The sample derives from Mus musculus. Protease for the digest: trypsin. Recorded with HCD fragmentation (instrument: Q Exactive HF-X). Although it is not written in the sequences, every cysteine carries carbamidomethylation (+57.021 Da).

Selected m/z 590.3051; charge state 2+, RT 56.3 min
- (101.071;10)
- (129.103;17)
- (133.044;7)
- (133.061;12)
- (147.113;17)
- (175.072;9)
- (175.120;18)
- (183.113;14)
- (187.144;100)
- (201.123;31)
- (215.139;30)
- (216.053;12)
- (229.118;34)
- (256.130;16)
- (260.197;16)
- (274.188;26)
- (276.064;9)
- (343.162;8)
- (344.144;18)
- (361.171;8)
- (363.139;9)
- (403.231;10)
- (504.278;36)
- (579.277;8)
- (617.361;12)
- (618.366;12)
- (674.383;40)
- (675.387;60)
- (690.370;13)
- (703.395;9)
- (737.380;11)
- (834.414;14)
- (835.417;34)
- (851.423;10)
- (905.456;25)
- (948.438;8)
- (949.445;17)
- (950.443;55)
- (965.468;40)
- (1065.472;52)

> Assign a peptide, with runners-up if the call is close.
TINNFSQDIK, 0.99

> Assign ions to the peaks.
101.071 = imm Q, 129.103 = y1-H2O, 147.113 = y1, 187.144 = a2, 215.139 = b2, 260.197 = y2, 737.380 = y6, 851.423 = y7, 948.438 = y8-NH3, 965.468 = y8
Probable co-eluting peptide: LDDCGLTEVR, 2+, precursor 589.28. Ions: 175.120 = y1, 229.118 = b2, 274.188 = y2, 344.144 = b3, 403.231 = y3, 504.278 = y4, 617.361 = y5, 674.383 = y6, 834.414 = y7, 949.445 = y8